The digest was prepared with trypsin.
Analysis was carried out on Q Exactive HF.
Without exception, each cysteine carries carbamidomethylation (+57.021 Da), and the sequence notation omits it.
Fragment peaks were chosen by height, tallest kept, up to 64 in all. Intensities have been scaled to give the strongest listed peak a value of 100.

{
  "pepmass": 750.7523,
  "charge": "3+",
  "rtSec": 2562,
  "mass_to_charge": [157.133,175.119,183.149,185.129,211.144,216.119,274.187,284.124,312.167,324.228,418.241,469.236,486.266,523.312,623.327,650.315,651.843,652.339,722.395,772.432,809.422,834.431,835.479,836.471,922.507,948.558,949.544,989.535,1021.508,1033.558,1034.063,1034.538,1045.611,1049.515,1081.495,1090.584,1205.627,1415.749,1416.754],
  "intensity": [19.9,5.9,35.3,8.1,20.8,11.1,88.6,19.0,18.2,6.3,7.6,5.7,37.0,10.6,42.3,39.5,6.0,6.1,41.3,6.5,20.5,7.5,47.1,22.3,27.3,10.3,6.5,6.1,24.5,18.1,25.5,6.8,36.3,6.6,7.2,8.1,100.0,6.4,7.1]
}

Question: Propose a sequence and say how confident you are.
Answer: ALGGAARPDLPADPIIVHPDVR - 99%

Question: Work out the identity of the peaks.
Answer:
m/z 175.119: y1 +R
m/z 274.187: y2 +V
m/z 486.266: y4 +PD
m/z 623.327: y5 +H
m/z 312.167: y5²⁺
m/z 722.395: y6 +V
m/z 835.479: y7 +I
m/z 418.241: y7²⁺
m/z 948.558: y8 +I
m/z 1045.611: y9 +P
m/z 523.312: y9²⁺
m/z 1033.558: y20²⁺
m/z 185.129: b2 +AL
m/z 809.422: b9
m/z 922.507: b10 +L
m/z 1090.584: b12 +PA
m/z 1205.627: b13 +D
m/z 651.843: b14²⁺ +P
m/z 1415.749: b15 +I
m/z 469.236: y4-NH3
m/z 157.133: a2
m/z 183.149: int(LP-CO)
m/z 211.144: int(LP)
m/z 284.124: int(PAD)
m/z 324.228: int(PII)
m/z 652.339: b14²⁺ 13C
m/z 1034.063: y20²⁺ 13C
m/z 1416.754: b15 13C

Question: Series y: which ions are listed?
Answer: y1, y2, y4, y5, y6, y7, y8, y9 and y20.

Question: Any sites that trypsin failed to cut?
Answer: Count: 0.

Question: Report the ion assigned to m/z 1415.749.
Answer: m/z 1415.749 is due to b15, that is, the first 15 residues (ALGGAARPDLPADPI), charge 1+.

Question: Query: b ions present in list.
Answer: b2, b9, b10, b12, b13, b14 and b15.